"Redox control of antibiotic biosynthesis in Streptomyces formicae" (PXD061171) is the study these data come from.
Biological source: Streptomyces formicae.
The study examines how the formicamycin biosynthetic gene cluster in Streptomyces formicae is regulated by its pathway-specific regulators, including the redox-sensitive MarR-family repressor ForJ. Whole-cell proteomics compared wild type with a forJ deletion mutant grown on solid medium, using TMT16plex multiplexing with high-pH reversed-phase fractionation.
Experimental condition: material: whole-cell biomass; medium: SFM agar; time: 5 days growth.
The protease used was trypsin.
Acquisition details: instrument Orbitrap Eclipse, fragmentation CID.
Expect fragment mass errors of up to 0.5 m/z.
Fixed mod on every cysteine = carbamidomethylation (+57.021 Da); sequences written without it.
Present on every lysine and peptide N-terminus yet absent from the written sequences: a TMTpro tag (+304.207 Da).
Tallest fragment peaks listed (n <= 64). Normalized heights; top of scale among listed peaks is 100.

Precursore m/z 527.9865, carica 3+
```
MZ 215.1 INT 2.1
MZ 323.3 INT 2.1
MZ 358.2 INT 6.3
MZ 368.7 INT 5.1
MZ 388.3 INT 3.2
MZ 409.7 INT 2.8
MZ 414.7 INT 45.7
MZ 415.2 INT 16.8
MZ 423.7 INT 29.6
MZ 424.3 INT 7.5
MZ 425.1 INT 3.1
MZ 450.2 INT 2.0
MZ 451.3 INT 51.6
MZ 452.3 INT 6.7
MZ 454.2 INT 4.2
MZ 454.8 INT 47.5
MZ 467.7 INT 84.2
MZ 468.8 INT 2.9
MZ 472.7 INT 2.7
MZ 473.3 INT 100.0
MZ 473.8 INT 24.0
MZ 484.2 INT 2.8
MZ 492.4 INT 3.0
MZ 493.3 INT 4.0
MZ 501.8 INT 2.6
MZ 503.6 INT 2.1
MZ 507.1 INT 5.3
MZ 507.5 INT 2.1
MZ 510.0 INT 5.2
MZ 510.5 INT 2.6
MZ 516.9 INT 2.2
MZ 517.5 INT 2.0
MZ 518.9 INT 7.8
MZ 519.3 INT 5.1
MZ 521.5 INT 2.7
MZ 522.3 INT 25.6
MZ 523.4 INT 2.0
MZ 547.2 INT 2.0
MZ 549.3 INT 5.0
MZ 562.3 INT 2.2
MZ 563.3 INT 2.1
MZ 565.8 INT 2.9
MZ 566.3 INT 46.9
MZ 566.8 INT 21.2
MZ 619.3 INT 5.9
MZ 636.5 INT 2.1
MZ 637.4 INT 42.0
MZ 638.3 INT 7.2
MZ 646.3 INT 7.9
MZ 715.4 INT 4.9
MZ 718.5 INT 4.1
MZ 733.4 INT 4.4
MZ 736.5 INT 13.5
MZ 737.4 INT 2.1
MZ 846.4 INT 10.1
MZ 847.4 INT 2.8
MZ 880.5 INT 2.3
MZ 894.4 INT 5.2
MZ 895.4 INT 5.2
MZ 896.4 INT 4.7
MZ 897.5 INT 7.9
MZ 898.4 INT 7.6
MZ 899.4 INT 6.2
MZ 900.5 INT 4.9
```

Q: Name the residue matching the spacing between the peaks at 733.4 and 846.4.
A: Spacing 113.0 -> leucine or isoleucine (L/I), residue mass 113.1.

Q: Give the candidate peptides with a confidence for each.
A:
* NQVSIVDAK (99%)

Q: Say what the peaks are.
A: 451.3 -> y1, 522.3 -> y2, 637.4 -> y3, 736.5 -> y4, 368.7 -> y4++, 547.2 -> b2, 646.3 -> b3, 733.4 -> b4, 846.4 -> b5, 423.7 -> b5++, 473.3 -> b6++, 566.3 -> b8++, 414.7 -> b5-H2O++, 519.3 -> a2, 452.3 -> y1 M+1, 523.4 -> y2 M+1, 638.3 -> y3 M+1, 737.4 -> y4 M+1, 847.4 -> b5 M+1